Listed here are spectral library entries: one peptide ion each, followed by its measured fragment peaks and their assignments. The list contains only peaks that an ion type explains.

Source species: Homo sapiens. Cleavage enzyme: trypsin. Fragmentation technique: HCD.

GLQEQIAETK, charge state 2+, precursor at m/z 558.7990
84.045 38 E-H2O immonium
84.082 29 K-NH3 immonium
86.097 100 L/I immonium
101.072 82 Q immonium
102.056 15 E immonium
129.103 26 y1-H2O
130.087 13 y1-NH3
143.118 66 a2
147.113 25 y1
171.113 19 b2
248.161 21 y2
299.173 7 b3
359.193 7 y3-H2O
377.203 6 y3
448.242 21 y4
464.742 20 y8-H2O++
561.327 11 y5
672.360 5 y6-NH3
689.381 6 y6
818.435 14 y7
929.454 6 y8-NH3
930.456 7 y8-NH3 isotope
946.485 7 y8
Assignment confidence: 99%

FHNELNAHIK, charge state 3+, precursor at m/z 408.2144
86.097 100 L/I immonium
87.056 35 N immonium
102.056 16 E immonium
110.072 47 H immonium
120.081 33 F immonium
129.103 28 y1-H2O
130.087 26 y1-NH3
147.113 45 y1
199.132 4 y3++
257.137 7 a2
260.197 19 y2
285.135 36 b2
299.174 4 int(LNA)
322.188 6 int(AHI)
323.147 14 int(NAH)
359.194 5 y9+++
363.143 4 int(HNE-H2O)
381.154 9 int(HNE)
397.258 7 y3
399.177 13 b3
436.232 6 int(LNAH)
468.296 12 y4
500.227 4 a4
528.221 21 b4
565.311 5 y5-NH3
582.336 14 y5
Assignment confidence: 99%

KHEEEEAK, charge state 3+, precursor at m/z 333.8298
74.061 7 y1++
84.045 47 E-H2O immonium
84.082 100 K-NH3 immonium
101.108 3 a1
102.056 74 E immonium
110.072 15 H immonium
125.071 3 b2-NH3++
129.103 56 y1-H2O
130.087 33 y1-NH3
147.113 57 y1
165.095 4 y3-H2O++
189.593 3 b3-NH3++
200.139 6 y2-H2O
201.124 3 y2-NH3
218.151 30 y2
249.135 47 b2-NH3
254.114 7 b4-NH3++
266.161 4 b2
318.636 3 b5-NH3++
328.154 3 parent-NH3+++
329.183 21 y3-H2O
347.191 6 y3
377.194 3 b3-H2O
378.185 8 b3-NH3
391.666 4 b6++
436.193 2 y7++
458.227 8 y4-H2O
476.234 4 y4
507.219 6 b4-NH3
Assignment confidence: 99%

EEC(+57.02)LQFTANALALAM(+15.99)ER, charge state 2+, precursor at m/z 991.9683
175.119 26 y1
241.082 12 b2-H2O
259.091 11 b2
304.163 10 y2
401.113 100 b3-H2O
402.181 27 int(C(+57.02)LQ)
419.123 46 b3
451.198 18 y3
458.239 13 y4-CH4SO
514.197 22 b4-H2O
522.236 36 y4
531.224 6 int(EC(+57.02)LQ)
532.207 13 b4
549.247 6 int(C(+57.02)LQF)
635.321 29 y5
642.255 9 b5-H2O
642.359 17 y6-CH4SO
706.356 38 y6
755.447 17 y7-CH4SO
789.329 13 b6-H2O
807.339 7 b6
819.440 28 y7
826.481 13 y8-CH4SO
918.453 10 y16-H2O++
940.529 28 y9-CH4SO
1004.522 38 y9
1011.563 29 y10-CH4SO
1075.557 40 y10
1112.610 50 y11-CH4SO
1146.492 8 b10-H2O
1176.609 64 y11
1259.680 51 y12-CH4SO
1323.678 58 y12
1387.735 27 y13-CH4SO
1434.701 8 y13-NH3
1451.735 25 y13
1564.814 6 y14
1565.813 6 y14 isotope
Assignment confidence: 99%